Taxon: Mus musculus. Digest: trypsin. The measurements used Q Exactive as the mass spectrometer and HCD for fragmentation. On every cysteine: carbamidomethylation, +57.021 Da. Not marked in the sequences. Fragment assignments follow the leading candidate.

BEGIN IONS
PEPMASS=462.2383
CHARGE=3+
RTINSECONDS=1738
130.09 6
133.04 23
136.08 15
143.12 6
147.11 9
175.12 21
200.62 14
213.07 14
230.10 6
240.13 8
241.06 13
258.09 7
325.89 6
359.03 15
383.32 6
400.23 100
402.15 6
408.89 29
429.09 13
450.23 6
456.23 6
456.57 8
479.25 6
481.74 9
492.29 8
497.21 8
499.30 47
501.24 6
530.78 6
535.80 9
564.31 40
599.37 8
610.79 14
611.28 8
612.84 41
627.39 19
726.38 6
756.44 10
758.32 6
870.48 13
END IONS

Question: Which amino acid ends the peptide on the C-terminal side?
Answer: Arginine, i.e. R.

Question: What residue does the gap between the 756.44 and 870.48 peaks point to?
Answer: Gap 114.04: asparagine (N), residue mass 114.04.

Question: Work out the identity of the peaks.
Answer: 133.04 [a1], 175.12 [y1], 200.62 [y3^2], 230.10 [a2], 258.09 [b2], 400.23 [y3], 402.15 [b4], 408.89 [y11^3], 456.23 [prec-H2O^3], 456.57 [prec-H2O^3 iso1], 492.29 [y8^2], 497.21 [b5-H2O], 499.30 [y4], 535.80 [y9^2], 564.31 [y10^2], 612.84 [y11^2], 627.39 [y5], 756.44 [y6], 758.32 [b7], 870.48 [y7]

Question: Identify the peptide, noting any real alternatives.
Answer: CPGSINEKVPQR
ID confidence: confident